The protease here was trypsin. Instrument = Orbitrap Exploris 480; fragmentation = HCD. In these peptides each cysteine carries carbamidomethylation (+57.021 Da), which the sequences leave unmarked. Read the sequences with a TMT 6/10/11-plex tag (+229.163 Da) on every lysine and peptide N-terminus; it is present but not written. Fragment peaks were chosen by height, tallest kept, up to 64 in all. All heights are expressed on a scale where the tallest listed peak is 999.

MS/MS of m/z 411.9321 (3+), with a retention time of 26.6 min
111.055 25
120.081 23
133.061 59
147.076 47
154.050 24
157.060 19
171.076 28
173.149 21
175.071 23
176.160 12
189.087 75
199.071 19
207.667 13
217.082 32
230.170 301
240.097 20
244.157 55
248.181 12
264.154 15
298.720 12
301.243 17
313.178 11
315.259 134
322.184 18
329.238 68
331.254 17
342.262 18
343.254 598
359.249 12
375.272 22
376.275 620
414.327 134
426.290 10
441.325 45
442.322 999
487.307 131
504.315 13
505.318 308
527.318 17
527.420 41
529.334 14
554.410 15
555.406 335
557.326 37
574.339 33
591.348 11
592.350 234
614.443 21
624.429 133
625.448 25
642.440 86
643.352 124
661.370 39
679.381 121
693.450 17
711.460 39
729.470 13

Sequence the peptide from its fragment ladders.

Precursor m/z 411.9321 at 3+ works out to 1232.774 Da neutral mass.

For the y series, read from the C-terminus and start from water plus a proton (19.018):
y1 376.275: +357.257 = K(+229.16)
y2 505.318: +129.043 = E
y3 592.350: +87.032 = S
y4 679.381: +87.031 = S
MH+ minus the last y ion: 554.40 = a stretch that the mass alone does not identify

b ladder (N-terminus first), start = proton (1.007):
b1 343.254: +342.247 = L/I with the terminal +229.16
b2 442.322: +99.068 = V
b3 555.406: +113.084 = L/I
b4 642.440: +87.034 = S
b5 729.470: +87.030 = S
Interval from the last b ion to the full peptide (MH+ less H2O): 486.30 = tentatively E + K(+229.16), order unknown

Answer: the peptide is LVLSSEK, with calculated mass 1232.775 Da. The mass differences alone cannot distinguish L from I.

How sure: 99%
Interpreted peaks: internal SS-CO 147.076, internal SS-H2O 157.060, internal SS 175.071, internal SE-CO 189.087, internal SE-H2O 199.071, internal SE 217.082, intact tag 230.170, y2-H2O++ 244.157, a1 315.259, b1 343.254, y1-NH3 359.249, y1 376.275, a2 414.327, b2 442.322, y2-H2O 487.307, y2 505.318, b3 555.406, y3-H2O 574.339, y3 592.350, a4 614.443, b4-H2O 624.429, b4 642.440, y4-H2O 661.370, y4 679.381, b5-H2O 711.460, b5 729.470